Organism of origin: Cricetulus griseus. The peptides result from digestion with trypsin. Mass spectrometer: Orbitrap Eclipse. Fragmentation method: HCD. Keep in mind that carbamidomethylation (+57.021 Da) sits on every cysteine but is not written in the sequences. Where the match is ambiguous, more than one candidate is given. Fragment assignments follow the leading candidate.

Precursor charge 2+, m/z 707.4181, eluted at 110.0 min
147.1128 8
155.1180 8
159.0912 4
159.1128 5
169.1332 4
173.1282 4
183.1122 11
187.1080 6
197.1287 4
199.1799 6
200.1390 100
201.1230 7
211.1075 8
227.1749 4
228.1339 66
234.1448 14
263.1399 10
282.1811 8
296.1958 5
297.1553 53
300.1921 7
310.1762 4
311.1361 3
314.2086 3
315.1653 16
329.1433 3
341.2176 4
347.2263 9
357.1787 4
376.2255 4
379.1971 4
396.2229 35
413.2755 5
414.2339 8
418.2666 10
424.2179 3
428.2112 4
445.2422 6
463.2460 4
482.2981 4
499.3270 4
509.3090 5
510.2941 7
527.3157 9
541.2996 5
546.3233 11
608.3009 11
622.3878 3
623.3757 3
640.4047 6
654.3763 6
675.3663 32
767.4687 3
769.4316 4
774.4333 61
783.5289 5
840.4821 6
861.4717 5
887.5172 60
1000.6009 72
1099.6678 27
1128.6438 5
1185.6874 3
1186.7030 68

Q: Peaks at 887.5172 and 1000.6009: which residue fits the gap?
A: The gap amounts to 113.0837; the matching residue is leucine or isoleucine (L/I) at residue mass 113.0841.

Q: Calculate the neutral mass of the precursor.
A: Subtract 1.00728 from the m/z and multiply the result by 2: 1412.822 Da.

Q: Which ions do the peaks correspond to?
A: y1 (147.1128), int SV-CO (159.1128), int LS-CO (173.1282), int LS-H2O (183.1122), int SV (187.1080), int LL-CO (199.1799), a2 (200.1390), int LS (201.1230), b2-NH3 (211.1075), int LL (227.1749), b2 (228.1339), y2 (234.1448), int LSV-H2O (282.1811), b3-H2O (297.1553), int LSV (300.1921), int EQA-H2O (311.1361), b3 (315.1653), int EQA (329.1433), y3 (347.2263), int VEQ (357.1787), b4-H2O (396.2229), int LSVL (413.2755), b4 (414.2339), y4 (418.2666), int VEQA (428.2112), b5-H2O (509.3090), b5-NH3 (510.2941), b5 (527.3157), y5 (546.3233), b6-H2O (622.3878), b6-NH3 (623.3757), b6 (640.4047), y6 (675.3663), y7 (774.4333), y8 (887.5172), y9 (1000.6009), y10 (1099.6678), y11 (1186.7030)

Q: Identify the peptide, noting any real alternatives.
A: NLSVLLVEQALSK
Probability: 0.99